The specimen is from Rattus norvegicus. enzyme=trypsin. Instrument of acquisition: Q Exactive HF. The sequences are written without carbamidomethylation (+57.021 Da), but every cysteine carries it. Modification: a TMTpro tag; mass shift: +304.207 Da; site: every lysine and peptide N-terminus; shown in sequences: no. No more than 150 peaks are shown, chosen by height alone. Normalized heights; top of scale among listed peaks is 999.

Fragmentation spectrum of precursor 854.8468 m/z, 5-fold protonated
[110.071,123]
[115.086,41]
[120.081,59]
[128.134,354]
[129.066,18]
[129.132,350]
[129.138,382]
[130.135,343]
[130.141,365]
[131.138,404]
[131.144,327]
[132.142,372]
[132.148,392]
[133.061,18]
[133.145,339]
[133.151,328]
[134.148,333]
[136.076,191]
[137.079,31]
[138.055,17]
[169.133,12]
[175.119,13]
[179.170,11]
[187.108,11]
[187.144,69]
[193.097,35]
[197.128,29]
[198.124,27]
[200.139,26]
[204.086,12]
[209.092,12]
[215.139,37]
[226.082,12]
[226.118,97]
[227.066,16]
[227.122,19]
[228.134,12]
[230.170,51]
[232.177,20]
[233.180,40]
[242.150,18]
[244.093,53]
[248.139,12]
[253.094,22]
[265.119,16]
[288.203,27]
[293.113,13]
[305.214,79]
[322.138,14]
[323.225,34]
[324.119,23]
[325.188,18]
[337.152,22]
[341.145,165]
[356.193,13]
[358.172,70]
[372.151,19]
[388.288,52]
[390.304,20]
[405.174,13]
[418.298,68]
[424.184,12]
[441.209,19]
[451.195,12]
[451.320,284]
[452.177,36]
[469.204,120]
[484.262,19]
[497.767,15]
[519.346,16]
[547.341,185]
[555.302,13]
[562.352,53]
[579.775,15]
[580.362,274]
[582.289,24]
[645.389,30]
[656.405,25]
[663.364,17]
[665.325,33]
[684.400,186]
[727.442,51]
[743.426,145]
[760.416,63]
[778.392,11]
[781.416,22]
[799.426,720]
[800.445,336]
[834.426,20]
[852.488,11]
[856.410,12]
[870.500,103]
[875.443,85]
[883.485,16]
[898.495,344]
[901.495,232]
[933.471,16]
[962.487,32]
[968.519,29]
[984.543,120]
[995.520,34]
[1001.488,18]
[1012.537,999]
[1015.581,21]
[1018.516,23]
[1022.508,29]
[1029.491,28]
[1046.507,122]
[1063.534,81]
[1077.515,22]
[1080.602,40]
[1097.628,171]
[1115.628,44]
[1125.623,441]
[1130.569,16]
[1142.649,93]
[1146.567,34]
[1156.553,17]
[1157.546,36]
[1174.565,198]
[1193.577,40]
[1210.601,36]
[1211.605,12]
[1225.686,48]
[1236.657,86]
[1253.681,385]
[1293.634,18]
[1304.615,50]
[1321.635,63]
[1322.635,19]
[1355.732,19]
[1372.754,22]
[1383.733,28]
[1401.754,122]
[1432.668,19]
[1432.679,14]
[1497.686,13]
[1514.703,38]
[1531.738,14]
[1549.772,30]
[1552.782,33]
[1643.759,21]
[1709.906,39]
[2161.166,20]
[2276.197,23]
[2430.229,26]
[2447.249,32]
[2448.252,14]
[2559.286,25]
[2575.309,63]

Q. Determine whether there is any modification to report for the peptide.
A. No reportable modification.

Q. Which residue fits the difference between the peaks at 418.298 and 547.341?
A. Measured gap 129.043 versus residue mass 129.043: a match to glutamate (E).

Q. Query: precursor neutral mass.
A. With 1.00728 as the proton mass, (m/z − 1.00728) × 5 = 4269.198 Da.

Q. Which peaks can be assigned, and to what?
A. 1012.537 b6+; 799.426 b4+; 1125.623 b7+; 131.138 tag reporter; 132.148 tag reporter; 1253.681 b8+; 129.138 tag reporter; 132.142 tag reporter; 130.141 tag reporter; 128.134 tag reporter; 129.132 tag reporter; 898.495 b5+; 130.135 tag reporter; 133.145 tag reporter; 800.445 y4+; 134.148 tag reporter; 133.151 tag reporter; 131.144 tag reporter; 451.320 y1+; 580.362 y2+; 901.495 y5+; 136.076 Imm-Y; 684.400 b3+; 547.341 b2+; 1097.628 a7+; 341.145 int PQD; 743.426 y3+; 110.071 Imm-H; 984.543 a6+; 469.204 int QPQD; 870.500 a5+; 226.118 int QP; 1236.657 b8-NH3+; 875.443 int PDKDD; 305.214 cleaved tag; 187.144 int IT-CO; 418.298 b1+; 760.416 int PDKD; 120.081 Imm-F; 562.352 y2-H2O+; 244.093 int QD; 1225.686 a8+; 1115.628 y7+; 215.139 int IT; 995.520 b6-NH3+; 137.079 Imm-Y iso1; 645.389 int PDK; 197.128 int IT-H2O; 1383.733 b9-NH3+; 198.124 int QP-CO; 200.139 int NI-CO; 656.405 a3+; 582.289 int PQDQI; 781.416 b4-H2O+; 253.094 int HD; 390.304 a1+; 227.122 int QP iso1; 372.151 int QDQ; 242.150 int IQ; 663.364 int DKD; 883.485 y5-H2O+; 265.119 int YE-CO; 519.346 a2+; 497.767 b6-H2O++; 322.138 int TGY; 356.193 int NIQ; 293.113 int YE; 228.134 int NI; 778.392 int DKDD

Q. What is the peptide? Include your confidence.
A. LEHDVNIQFPDKDDGNQPQDQITITGYEK
Conf.: 0.99
Alternatives: none

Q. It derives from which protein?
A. Vigilin (Hdlbp, Q9Z1A6), residues 1080 to 1108.

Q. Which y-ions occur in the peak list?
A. y1, y2, y3, y4, y5 and y7.